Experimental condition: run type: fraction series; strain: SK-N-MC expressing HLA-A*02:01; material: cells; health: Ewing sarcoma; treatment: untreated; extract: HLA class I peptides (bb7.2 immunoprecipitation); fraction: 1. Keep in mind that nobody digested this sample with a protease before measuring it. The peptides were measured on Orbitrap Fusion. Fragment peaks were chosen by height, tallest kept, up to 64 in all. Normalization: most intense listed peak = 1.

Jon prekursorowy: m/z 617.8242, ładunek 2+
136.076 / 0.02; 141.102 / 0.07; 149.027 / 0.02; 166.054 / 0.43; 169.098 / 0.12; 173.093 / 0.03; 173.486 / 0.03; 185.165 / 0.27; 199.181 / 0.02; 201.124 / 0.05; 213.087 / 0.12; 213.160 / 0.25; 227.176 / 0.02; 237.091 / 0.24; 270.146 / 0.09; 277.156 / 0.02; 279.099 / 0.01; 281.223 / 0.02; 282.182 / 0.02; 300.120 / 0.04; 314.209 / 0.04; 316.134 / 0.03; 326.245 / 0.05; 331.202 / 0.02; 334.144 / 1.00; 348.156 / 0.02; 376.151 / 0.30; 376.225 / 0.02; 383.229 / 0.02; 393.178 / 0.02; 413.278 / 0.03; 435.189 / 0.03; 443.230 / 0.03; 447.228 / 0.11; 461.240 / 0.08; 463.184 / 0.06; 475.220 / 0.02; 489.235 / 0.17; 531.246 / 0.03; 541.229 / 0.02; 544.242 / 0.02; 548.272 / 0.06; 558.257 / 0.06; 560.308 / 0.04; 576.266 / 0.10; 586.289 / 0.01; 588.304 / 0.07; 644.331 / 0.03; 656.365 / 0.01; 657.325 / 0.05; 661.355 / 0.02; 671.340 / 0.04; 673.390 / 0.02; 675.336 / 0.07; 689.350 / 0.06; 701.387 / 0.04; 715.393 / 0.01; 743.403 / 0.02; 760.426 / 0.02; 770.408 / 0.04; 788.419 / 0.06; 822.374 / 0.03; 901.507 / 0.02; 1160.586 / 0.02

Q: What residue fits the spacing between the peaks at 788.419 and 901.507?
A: The gap amounts to 113.088; the matching residue is leucine or isoleucine (L/I) at residue mass 113.084.

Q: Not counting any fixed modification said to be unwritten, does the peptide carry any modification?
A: Yes. Modification(s): oxidation on M11.

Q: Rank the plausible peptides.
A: VLLSPDYLPAM[Oxidation]
ID confidence: 98%

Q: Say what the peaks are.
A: y1 (166.054); y2 (237.091); y3 (334.144); y4 (447.228); y7 (822.374); b2 (213.160); b3 (326.245); b4 (413.278); b7 (788.419); b8 (901.507); y2-CH4SO (173.093); y3-CH4SO (270.146); y3-H2O (316.134); y4-CH4SO (383.229); b7-H2O (770.408); a2 (185.165); a7 (760.426); int(PA-CO) (141.102); int(PA) (169.098); int(LL-CO) (199.181); int(LS) (201.124); int(PD) (213.087); int(LL) (227.176); int(YL) (277.156); int(DY) (279.099); int(LPA) (282.182); int(SPD) (300.120); int(LLS) (314.209); int(PDY) (376.151); int(SPDY) (463.184); int(PDYL) (489.235); int(PDYLP) (586.289); int(PDYLPA) (657.325); imm Y (136.076)

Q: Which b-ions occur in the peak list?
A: b2, b3, b4, b7 and b8.

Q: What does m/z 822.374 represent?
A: That peak, m/z 822.374, is y7: the last 7 residues (PDYLPAM), charge 1+.

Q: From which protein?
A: E3 ubiquitin-protein ligase HUWE1 (HUWE1, Q7Z6Z7), residues 633 to 643.